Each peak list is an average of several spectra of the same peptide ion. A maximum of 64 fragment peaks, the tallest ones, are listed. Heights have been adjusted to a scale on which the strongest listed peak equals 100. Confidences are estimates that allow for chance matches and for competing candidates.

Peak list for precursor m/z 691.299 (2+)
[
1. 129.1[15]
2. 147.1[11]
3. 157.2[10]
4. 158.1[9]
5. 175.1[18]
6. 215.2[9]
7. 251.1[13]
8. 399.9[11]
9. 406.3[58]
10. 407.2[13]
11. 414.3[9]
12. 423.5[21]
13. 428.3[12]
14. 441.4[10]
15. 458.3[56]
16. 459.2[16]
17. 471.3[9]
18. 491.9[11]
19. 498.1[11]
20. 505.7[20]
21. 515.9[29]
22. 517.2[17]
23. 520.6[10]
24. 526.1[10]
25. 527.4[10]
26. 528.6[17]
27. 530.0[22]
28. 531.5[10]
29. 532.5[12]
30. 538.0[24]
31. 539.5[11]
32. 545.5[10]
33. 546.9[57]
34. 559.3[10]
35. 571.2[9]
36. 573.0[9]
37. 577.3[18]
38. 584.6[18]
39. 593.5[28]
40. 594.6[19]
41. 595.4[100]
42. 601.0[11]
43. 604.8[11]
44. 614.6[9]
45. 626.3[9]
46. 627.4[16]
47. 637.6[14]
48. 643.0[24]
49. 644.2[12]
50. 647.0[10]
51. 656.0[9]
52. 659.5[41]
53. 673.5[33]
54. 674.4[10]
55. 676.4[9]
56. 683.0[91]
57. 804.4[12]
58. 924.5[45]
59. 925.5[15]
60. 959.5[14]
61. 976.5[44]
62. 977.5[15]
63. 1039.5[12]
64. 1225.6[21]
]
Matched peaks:
129.1,a1
157.2,y1-18
175.1,y1
215.2,y2-17
406.3,y4
407.2,y4+i
458.3,b3
459.2,b3+i
532.5,b9^2
924.5,y9
925.5,y9+i
959.5,b8-17
976.5,b8
977.5,b8+i
1039.5,y10
1225.6,y11
Top hit: RWDGVSC[Carbamidomethyl]DSSGR (99%)
Modified residues: carbamidomethylation on C7 | Calculated mass: 1380.5841 Da | Bond coverage: 6 of 11

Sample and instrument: Derived from Zea mays. Fragmentation was done with HCD. Expect fragment mass errors of up to 0.5 m/z.